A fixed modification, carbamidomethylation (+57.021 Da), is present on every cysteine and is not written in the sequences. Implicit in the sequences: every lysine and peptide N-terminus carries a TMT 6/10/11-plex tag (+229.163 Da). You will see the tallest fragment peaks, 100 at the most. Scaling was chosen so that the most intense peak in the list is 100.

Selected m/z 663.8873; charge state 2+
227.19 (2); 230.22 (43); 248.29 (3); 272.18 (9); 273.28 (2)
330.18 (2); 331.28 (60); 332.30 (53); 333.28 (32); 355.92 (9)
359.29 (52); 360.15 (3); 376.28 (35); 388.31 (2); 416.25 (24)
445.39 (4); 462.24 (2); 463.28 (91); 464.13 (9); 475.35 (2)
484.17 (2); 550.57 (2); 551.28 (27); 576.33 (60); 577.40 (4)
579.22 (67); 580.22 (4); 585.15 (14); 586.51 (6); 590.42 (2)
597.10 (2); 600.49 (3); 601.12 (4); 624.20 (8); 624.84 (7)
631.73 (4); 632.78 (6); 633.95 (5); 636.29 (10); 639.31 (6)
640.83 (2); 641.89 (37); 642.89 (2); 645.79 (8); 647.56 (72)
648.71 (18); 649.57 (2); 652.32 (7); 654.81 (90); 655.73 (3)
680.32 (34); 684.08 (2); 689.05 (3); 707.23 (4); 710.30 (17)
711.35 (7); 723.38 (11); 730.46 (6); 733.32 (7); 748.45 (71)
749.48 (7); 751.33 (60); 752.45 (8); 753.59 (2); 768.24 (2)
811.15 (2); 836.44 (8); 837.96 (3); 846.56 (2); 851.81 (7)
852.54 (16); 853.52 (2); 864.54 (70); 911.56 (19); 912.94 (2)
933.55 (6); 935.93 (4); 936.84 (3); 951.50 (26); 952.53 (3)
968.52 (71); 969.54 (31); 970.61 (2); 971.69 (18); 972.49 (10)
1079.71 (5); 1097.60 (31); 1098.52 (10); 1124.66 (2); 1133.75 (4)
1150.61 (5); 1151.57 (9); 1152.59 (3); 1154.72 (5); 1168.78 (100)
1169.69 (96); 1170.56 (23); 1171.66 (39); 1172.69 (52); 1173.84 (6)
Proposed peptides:
1. EGYTAISK, probability 0.99
Theoretical neutral mass: 1325.7597 Da
Bond coverage: 7 of 7
Protein: Niemann-Pick type protein 1B (PAPYR_1949, A0ABQ8UVJ2)
Residues: 401-408
Order not shown by the fragments: none
Matched peaks: {"y1": 376.28, "y2": 463.28, "y3": 576.33, "y4": 647.56, "y5": 748.45, "y6": 911.56, "y7": 968.52, "b1": 359.29, "b2": 416.25, "b3": 579.22, "b4": 680.32, "b5": 751.33, "b6": 864.54, "b7": 951.50, "y5-H2O": 730.46, "b5-H2O": 733.32, "b7-H2O": 933.55, "a1": 331.28, "a2": 388.31, "a3": 551.28, "a4": 652.32, "a5": 723.38, "a6": 836.44, "parent-H2O^2": 654.81, "b1 isotope": 360.15, "y2 isotope": 464.13, "y3 isotope": 577.40, "b3 isotope": 580.22, "y4 isotope": 648.71, "y5 isotope": 749.48, "b5 isotope": 752.45, "b7 isotope": 952.53, "y7 isotope": 969.54}

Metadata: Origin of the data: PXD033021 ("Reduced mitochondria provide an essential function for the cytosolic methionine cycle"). Taxon: Paratrimastix pyriformis. Sample details: material: cells; tmt channels: differential centrifugation subcellular fractions (LOPIT). The proteins had been digested by trypsin. Fragmentation was carried out by CID, with Orbitrap Fusion as the instrument. Fragment masses are of low resolution, good to about 0.5 m/z.